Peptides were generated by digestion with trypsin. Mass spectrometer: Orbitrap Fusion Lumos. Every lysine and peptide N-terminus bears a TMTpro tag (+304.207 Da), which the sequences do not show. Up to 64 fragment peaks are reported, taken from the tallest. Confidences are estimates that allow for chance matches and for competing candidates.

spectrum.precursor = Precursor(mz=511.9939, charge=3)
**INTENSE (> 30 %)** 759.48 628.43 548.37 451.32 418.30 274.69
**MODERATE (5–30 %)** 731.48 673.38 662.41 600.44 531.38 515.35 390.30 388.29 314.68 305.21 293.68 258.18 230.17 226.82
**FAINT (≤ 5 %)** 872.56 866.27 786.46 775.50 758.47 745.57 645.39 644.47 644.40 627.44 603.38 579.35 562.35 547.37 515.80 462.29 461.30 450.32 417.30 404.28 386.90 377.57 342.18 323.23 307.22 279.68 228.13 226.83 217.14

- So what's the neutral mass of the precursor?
  From (m/z − 1.00728) × 3 we get 1532.960 Da.

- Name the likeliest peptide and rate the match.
  LPLMINPK
Match confidence: 99%
Other contenders: none in contention

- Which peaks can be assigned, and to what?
  b3 628.43 | b1 418.30 | y2 548.37 | b4 759.48 | y1 451.32 | y2^2+ 274.69 | intact tag 305.21 | a3 600.44 | y3 662.41 | a1 390.30 | a4 731.48 | b2 515.35 | y4-17 758.47 | y3-17 645.39 | internal IN 228.13 | b5 872.56 | y3-18 644.40 | y4 775.50 | internal PLM 342.18

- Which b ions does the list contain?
  b1, b2, b3, b4 and b5.

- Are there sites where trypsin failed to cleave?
  None present.

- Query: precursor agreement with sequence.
  m/z (calc) = 511.9943; error = -0.7 ppm.